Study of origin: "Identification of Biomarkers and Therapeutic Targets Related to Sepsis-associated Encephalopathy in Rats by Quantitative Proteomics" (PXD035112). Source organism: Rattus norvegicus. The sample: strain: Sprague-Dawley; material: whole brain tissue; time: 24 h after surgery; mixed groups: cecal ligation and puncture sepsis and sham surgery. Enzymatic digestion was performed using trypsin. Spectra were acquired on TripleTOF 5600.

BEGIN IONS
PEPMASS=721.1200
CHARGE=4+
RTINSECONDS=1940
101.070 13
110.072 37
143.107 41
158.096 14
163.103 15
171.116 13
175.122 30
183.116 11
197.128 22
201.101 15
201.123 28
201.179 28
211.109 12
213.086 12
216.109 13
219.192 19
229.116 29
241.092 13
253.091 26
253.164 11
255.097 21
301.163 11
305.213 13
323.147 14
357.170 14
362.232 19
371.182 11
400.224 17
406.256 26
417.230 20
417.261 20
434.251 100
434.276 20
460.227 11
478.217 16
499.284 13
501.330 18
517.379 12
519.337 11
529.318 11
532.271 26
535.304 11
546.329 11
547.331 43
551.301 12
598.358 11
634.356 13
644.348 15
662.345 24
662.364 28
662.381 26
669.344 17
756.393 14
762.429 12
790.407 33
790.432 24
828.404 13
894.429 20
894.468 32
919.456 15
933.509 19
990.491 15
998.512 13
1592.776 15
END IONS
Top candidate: (itraq8)-EIDQEAAVEVSQLRDPQHDLER
P(correct): 90%
Could also be: none in contention
Share of listed intensity explained: 40%
Backbone bonds with an ion: 11 of 21
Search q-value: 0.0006
Organism: Rattus norvegicus
Precursor neutral mass: 2880.451 Da
Order taken from the database: A7-E9, V10-D15, P16-Q17, D19-E21
Assignments:
101.07	Imm-Q
110.07	Imm-H
175.12	y1
305.21	intact tag
400.22	y3-17
406.26	a1
434.25	b1
519.34	a2
529.32	b2-18
532.27	y4
547.33	b2
634.36	a3
644.35	b3-18
662.36	b3
669.34	y5
762.43	a4
790.43	b4
894.43	y7
919.46	b5
990.49	b6
1592.78	y13